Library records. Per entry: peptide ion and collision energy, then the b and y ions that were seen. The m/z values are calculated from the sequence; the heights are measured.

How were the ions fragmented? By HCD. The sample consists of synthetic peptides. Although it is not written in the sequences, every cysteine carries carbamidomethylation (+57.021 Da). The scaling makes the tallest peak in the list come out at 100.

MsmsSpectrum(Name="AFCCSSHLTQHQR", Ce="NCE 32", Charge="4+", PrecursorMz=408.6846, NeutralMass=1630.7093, MZ=[175.119,219.113,220.622,303.178,440.236,460.246,471.875,503.762,547.279,568.295,627.294,669.343,782.427,919.486], y=[100,21,17,55,60,27,14,24,54,45,35,98,56,11], ann=["y1","b2","y3^2","y2","y3","y7^2","y11^3","y8^2","y9^2","y4","y10^2","y5","y6","y7"])

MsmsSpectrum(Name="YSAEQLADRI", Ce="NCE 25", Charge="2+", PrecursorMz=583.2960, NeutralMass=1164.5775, MZ=[132.102,251.103,288.203,294.179,322.140,358.208,403.230,422.730,451.182,458.248,474.267,501.764,517.749,579.241,587.351,692.325,715.410,763.362,844.452,878.389,915.489,1002.521,1034.490], y=[3,75,18,1,12,9,32,6,30,17,100,9,37,21,85,12,67,3,42,2,71,34,2], ann=["y1","b2","y2","y5^2","b3","y6^2","y3","y7^2","b4","y8^2","y4","y9^2","b9^2","b5","y5","b6","y6","b7","y7","b8","y8","y9","b9"])

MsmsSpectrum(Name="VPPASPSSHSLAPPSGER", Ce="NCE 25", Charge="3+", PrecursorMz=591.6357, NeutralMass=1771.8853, MZ=[175.119,197.128,294.181,321.664,357.182,365.218,430.717,452.250,474.233,525.770,530.775,545.268,566.293,614.820,642.321,661.328,704.844,713.358,740.363,788.889,826.442,837.416,913.474,1131.579,1321.650], y=[1,15,1,5,1,1,1,1,1,1,1,1,4,1,13,4,4,4,3,100,2,4,2,1,1], ann=["y1","b2","b3","y6^2","y7^2","b4","b9^2","b5","b10^2","y10^2","b11^2","y5","b12^2","b13^2","y6","y13^2","y14^2","y7","y15^2","y16^2","y8","y17^2","y9","b12","y13"])